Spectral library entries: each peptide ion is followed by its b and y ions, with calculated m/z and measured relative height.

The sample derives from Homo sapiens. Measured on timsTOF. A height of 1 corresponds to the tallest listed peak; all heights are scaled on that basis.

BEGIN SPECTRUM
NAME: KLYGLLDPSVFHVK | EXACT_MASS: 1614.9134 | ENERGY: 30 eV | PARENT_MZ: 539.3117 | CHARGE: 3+
    383.24 (rel. int. 0.247) (y3)
    402.24 (rel. int. 0.318) (b7(2+))
    407.23 (rel. int. 0.390) (y7(2+))
    462.27 (rel. int. 0.253) (b4)
    464.75 (rel. int. 0.552) (y8(2+))
    530.31 (rel. int. 0.448) (y4)
    575.36 (rel. int. 1.000) (b5)
    629.38 (rel. int. 0.468) (y5)
    688.44 (rel. int. 0.390) (b6)
    716.41 (rel. int. 0.461) (y6)
    803.47 (rel. int. 0.162) (b7)
    813.46 (rel. int. 0.974) (y7)
    928.49 (rel. int. 0.136) (y8)
    987.55 (rel. int. 0.500) (b9)
END SPECTRUM

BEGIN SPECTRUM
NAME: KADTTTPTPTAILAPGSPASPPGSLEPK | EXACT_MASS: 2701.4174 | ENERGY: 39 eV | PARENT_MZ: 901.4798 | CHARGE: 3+
    244.17 (rel. int. 0.122) (y2)
    507.76 (rel. int. 0.326) (b10(2+))
    517.26 (rel. int. 0.295) (b5)
    540.29 (rel. int. 0.243) (y11(2+))
    573.32 (rel. int. 0.323) (y5)
    599.82 (rel. int. 0.337) (b12(2+))
    618.31 (rel. int. 0.309) (b6)
    656.36 (rel. int. 0.080) (b13(2+))
    660.84 (rel. int. 1.000) (y14(2+))
    691.88 (rel. int. 0.312) (b14(2+))
    696.36 (rel. int. 0.486) (y15(2+))
    727.40 (rel. int. 0.177) (y7)
    816.41 (rel. int. 0.344) (b8)
    824.45 (rel. int. 0.306) (y8)
    895.49 (rel. int. 0.316) (y19(2+))
    911.48 (rel. int. 0.191) (y9)
    1014.51 (rel. int. 0.233) (b10)
    1079.57 (rel. int. 0.194) (y11)
    1085.55 (rel. int. 0.330) (b11)
    1198.63 (rel. int. 0.312) (b12)
    1223.63 (rel. int. 0.139) (y13)
    1230.14 (rel. int. 0.229) (b26(2+))
    1311.72 (rel. int. 0.177) (b13)
    1320.68 (rel. int. 0.229) (y14)
    1382.75 (rel. int. 0.104) (b14)
    1391.72 (rel. int. 0.188) (y15)
END SPECTRUM

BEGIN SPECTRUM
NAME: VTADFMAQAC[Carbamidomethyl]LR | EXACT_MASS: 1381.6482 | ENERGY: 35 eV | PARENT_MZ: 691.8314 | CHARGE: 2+
    448.23 (rel. int. 0.536) (y3)
    519.27 (rel. int. 0.679) (y4)
    647.33 (rel. int. 0.524) (y5)
    665.30 (rel. int. 0.738) (b6)
    718.37 (rel. int. 1.000) (y6)
    849.41 (rel. int. 0.583) (y7)
    1111.50 (rel. int. 0.750) (y9)
    1182.54 (rel. int. 0.286) (y10)
END SPECTRUM

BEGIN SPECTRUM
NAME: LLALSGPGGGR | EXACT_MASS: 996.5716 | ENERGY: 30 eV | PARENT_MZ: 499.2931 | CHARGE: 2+
    298.21 (rel. int. 0.279) (b3)
    411.30 (rel. int. 0.461) (b4)
    443.24 (rel. int. 0.361) (y5)
    500.26 (rel. int. 0.409) (y6)
    587.29 (rel. int. 1.000) (y7)
    700.37 (rel. int. 0.543) (y8)
    771.41 (rel. int. 0.774) (y9)
    884.49 (rel. int. 0.385) (y10)
END SPECTRUM